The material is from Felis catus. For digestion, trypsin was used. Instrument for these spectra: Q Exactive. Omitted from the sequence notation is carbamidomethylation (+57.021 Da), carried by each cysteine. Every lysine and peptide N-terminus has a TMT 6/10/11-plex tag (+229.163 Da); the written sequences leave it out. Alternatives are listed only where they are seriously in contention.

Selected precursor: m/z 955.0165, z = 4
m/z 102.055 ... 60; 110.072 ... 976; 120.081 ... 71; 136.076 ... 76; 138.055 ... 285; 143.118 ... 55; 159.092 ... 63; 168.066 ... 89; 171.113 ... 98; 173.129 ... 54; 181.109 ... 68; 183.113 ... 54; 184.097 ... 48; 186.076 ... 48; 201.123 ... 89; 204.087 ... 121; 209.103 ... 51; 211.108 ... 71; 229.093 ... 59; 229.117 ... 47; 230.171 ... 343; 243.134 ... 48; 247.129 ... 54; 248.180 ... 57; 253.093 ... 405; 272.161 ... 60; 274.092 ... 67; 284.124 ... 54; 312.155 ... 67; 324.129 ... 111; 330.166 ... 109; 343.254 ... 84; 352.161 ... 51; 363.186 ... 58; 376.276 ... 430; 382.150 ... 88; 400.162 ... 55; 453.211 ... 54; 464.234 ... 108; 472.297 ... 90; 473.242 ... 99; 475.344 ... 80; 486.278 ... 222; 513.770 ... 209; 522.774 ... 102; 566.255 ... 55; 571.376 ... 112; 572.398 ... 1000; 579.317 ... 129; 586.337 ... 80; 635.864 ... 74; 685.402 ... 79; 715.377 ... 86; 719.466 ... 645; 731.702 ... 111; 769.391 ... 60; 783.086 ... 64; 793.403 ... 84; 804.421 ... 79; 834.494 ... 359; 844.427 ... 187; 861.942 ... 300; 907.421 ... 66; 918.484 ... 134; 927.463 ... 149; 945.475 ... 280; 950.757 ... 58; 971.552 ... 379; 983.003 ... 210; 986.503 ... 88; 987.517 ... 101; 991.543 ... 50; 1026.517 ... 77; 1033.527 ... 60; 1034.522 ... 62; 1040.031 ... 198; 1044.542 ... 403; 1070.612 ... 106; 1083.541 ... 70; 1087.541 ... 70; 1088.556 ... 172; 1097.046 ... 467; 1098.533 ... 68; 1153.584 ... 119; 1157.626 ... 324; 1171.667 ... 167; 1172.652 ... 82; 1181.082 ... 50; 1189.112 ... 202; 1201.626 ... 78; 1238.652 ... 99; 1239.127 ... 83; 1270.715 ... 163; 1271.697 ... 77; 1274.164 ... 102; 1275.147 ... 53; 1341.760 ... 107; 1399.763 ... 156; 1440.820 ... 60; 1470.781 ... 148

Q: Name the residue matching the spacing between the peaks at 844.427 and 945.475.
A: The spacing of 101.048 matches threonine (T), whose residue mass is 101.048.

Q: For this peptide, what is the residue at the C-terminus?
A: K, lysine.

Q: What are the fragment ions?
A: 572.398: y3; 110.072: immonium H; 719.466: y4; 1097.046: b17++; 376.276: y1; 253.093: internal HD; 1044.542: b7; 971.552: y6; 834.494: y5; 230.171: intact tag; 1157.626: b8; 861.942: b13++; 945.475: b6; 486.278: y6++; 983.003: b15++; 1189.112: b19++; 1040.031: b16++; 844.427: b5; 1171.667: y8; 1270.715: b9; 1399.763: b10; 927.463: b6-H2O; 1470.781: b11; 918.484: b14++; 1153.584: b18++; 324.129: internal AHD; 330.166: internal ETV; 1341.760: y10; 1070.612: y7; 1274.164: b21++; 1238.652: b20++; 171.113: internal AV; 472.297: b2; 201.123: internal TV; 715.377: b4; 343.254: b1; 475.344: y2; 586.337: b3; 804.421: b12++; 1026.517: b7-H2O; 635.864: y9++; 120.081: immonium F; 181.109: internal AH-CO; 312.155: internal ETV-H2O; 783.086: y19+++; 272.161: internal AVT; 102.055: immonium E; 1033.527: b26+++; 1440.820: y11; 229.093: internal NN; 950.757: precursor-NH3++++; 143.118: internal AV-CO; 400.162: internal HDF; 183.113: internal TV-H2O; 453.211: internal TVHD; 173.129: internal TV-CO; 209.103: internal AH; 352.161: internal VHD; 991.543: y16++; 243.134: internal LE; 229.117: internal DL

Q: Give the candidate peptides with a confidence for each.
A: LENEETVLLEAHDLENNIAVAVTVHDFPVK
Estimated confidence: firm
Alternative assignments: none

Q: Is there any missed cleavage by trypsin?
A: No missed sites.

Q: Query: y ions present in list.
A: y1, y2, y3, y4, y5, y6, y7, y8, y9, y10, y11, y16 and y19.